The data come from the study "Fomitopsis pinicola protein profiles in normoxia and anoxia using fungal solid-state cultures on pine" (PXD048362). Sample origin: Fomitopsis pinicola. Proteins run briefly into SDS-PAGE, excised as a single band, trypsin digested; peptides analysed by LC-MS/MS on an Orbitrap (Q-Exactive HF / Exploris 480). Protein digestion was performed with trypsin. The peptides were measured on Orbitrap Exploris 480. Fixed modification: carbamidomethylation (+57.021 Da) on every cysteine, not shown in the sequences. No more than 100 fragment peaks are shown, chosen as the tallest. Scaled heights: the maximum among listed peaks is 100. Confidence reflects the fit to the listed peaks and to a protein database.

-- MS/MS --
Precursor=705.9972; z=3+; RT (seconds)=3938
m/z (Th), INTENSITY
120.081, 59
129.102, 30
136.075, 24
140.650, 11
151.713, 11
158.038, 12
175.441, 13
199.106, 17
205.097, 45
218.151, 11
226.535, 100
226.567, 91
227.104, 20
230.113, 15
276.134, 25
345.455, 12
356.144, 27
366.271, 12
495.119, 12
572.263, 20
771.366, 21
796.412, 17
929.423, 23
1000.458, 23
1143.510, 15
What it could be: {"FGATPEEIEAAASAAQMHER": "90%"}
Precursor mass error: +0.3 ppm; Bonds covered: 6 of 19; Order not fixed by the main ion series: F1-G2, T4-A11, S13-A14, A15-Q16, M17-R20
Matched peaks: 120.081 is imm F; 205.097 is b2; 230.113 is GAT internal; 276.134 is b3; 356.144 is PEE internal; 572.263 is y4; 771.366 is y6; 929.423 is y8; 1000.458 is y9